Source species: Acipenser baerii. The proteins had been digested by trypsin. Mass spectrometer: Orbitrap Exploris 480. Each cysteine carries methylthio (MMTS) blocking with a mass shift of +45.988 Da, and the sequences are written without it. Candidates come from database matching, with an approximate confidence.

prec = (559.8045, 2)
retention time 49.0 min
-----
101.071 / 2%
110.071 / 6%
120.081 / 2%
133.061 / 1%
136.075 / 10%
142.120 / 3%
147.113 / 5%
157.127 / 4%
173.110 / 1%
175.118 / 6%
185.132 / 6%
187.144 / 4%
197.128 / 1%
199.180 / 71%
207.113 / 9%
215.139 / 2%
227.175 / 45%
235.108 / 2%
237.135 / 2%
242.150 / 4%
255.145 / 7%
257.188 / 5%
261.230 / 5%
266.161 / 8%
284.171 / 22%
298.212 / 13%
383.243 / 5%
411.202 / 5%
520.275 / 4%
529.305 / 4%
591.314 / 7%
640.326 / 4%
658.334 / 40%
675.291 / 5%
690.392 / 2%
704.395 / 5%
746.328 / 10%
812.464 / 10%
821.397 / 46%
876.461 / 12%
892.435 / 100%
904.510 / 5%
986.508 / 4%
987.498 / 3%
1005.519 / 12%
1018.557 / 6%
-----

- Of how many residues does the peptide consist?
  The peptide has 10 residues.

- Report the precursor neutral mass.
  The m/z less the proton mass (1.00728), all multiplied by 2, is 1117.594 Da.

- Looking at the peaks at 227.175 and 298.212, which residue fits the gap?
  Difference 71.037, in line with alanine (A) (residue mass 71.037).

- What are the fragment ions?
  y1 = 147.113, y2 = 284.171, y3 = 383.243, y6 = 658.334, y7 = 821.397, y7^2 = 411.202, y8 = 892.435, y9 = 1005.519, b2 = 227.175, b3 = 298.212, y2-H2O = 266.161, y6-H2O = 640.326, a2 = 199.180, int. AY-CO = 207.113, int. AY = 235.108, int. VH = 237.135, immonium H = 110.071, immonium Y = 136.075

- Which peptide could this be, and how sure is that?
  LLAYGSMVHK
Posterior probability: 99%

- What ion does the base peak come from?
  That peak, m/z 892.435, is y8: the last 8 residues (AYGSMVHK), charge 1+.

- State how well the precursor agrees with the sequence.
  The mass error is -0.9 ppm, as the calculated m/z is 559.8050.

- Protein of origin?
  Guanylate cyclase (EOD39_8564, A0A662YZ26, Acipenser ruthenus), residues 1717 to 1726 (not unique: other genes encoding it, 1).

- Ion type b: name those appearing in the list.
  b2 and b3.